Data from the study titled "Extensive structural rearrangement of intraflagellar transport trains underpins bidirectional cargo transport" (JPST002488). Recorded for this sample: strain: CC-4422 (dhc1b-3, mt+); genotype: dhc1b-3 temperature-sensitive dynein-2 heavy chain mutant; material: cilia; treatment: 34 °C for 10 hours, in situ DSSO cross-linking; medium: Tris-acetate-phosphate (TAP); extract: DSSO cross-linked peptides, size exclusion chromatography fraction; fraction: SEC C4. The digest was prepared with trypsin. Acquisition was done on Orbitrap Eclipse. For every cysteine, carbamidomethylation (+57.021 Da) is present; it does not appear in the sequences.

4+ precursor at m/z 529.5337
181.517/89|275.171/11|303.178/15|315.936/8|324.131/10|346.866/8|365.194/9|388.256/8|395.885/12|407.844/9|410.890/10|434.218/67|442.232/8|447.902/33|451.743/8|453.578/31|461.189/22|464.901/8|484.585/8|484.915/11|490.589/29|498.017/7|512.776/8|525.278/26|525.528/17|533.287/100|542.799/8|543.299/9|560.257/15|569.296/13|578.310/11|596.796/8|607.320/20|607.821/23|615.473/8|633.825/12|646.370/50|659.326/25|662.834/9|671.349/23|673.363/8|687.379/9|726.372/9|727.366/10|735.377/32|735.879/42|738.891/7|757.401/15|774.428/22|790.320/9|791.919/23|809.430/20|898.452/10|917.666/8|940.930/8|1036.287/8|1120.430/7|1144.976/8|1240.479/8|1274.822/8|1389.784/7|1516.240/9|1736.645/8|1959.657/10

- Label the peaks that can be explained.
  303.178 = y2 +QR, 434.218 = y3 +M, 533.287 = y4 +V, 646.370 = y5 +L, 774.428 = y6 +Q, 451.743 = y7++ +Q, 324.131 = b3 +HGE, 461.189 = b4 +H, 560.257 = b5 +V, 659.326 = b6 +V, 542.799 = b10++, 607.320 = b11++ +E, 671.349 = b12++ +Q, 447.902 = b12+++, 735.377 = b13++ +Q, 490.589 = b13+++, 791.919 = b14++ +L, 757.401 = y6-NH3, 662.834 = b12-NH3++, 726.372 = b13-H2O++, 525.278 = precursor-NH3++++, 525.528 = precursor-NH3++++ 13C, 543.299 = b10++ 13C, 607.821 = b11++ 13C, 735.879 = b13++ 13C

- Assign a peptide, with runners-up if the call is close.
  * HGEHVVKPSLEQQLVMQR (99%)